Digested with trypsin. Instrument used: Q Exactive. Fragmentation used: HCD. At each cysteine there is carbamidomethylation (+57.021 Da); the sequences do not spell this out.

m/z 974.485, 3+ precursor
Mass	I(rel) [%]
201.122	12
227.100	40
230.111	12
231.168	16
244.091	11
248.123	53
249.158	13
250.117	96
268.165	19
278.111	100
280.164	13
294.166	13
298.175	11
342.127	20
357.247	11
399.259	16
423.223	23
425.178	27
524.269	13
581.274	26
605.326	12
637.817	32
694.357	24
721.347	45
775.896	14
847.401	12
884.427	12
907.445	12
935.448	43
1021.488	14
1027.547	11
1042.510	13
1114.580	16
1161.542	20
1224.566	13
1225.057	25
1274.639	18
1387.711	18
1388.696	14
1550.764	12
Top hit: RHPYFYAPELLYYAEQYNEILTQ
ID confidence: fairly confident, 90%
Other candidates: none in contention
Monoisotopic mass: 2920.4072 Da
Explained intensity: 33%
Bond coverage: 9 of 22
Neutral mass: 2920.433 Da
Annotation: y2-18 at 230.111; y2 at 248.123; b2 at 294.166; b9(2+) at 581.274; b10(2+) at 637.817; b11(2+) at 694.357; b12(2+) at 775.896; b14-17(2+) at 884.427; b7 at 935.448; b16(2+) at 1021.488; b9 at 1161.542; b19(2+) at 1224.566; b11 at 1387.711; b12 at 1550.764